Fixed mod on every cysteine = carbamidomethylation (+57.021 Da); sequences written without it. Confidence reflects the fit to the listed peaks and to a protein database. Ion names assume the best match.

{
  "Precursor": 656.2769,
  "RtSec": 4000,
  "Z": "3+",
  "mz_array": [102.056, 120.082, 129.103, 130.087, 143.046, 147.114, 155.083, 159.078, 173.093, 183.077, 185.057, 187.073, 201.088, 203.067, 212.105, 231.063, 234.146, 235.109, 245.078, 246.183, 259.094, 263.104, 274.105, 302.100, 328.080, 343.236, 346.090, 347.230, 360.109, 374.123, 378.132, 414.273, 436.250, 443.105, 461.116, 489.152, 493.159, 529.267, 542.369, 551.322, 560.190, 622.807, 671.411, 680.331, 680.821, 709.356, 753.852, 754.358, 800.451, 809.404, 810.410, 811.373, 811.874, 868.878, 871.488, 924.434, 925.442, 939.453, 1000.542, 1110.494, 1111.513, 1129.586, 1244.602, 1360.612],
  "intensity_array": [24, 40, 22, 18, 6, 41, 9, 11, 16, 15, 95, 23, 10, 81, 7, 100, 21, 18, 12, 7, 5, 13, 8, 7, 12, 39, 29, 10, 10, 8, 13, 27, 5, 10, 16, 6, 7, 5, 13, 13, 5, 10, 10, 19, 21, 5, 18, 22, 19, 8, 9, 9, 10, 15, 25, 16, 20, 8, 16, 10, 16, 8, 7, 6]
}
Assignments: y1+ (147.114); y2+ (246.183); y3+ (343.236); y4+ (414.273); y5+ (542.369); y6+ (671.411); y7+ (800.451); y8+ (871.488); y8++ (436.250); y9+ (1000.542); y10+ (1129.586); y11+ (1244.602); y11++ (622.807); y13++ (753.852); y14++ (811.373); y15++ (868.878); b2+ (231.063); b3+ (346.090); b4+ (461.116); y1-H2O+ (129.103); y1-NH3+ (130.087); b3-H2O+ (328.080); b4-H2O+ (443.105); a2+ (203.067); internal EA-CO (173.093); internal EA-H2O (183.077); internal EA (201.088); internal DF-CO (235.109); internal DE (245.078); internal EE (259.094); internal DF (263.104); internal DEE (374.123); internal DDF (378.132); internal DDEE (489.152); internal DDDF (493.159); imm(E) (102.056); imm(F) (120.082); y13++ isotope (754.358); y14++ isotope (811.874)
Rank 1: DDDDFDDEEAEEKAPVK (0.99)
Calculated mass: 1965.7963 Da | Precursor mass error: +6.4 ppm | Cleavages seen: 14 of 16 | From protein: Nucleophosmin (NPM1, P06748) | Residues: 177-193 | Organism: Homo sapiens | Measured neutral mass: 1965.809 Da | Stretches of unproven order: F5-D6

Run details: This one is from Homo sapiens. Experimental condition: strain: HMEC; material: cell line. Fragmentation type: HCD.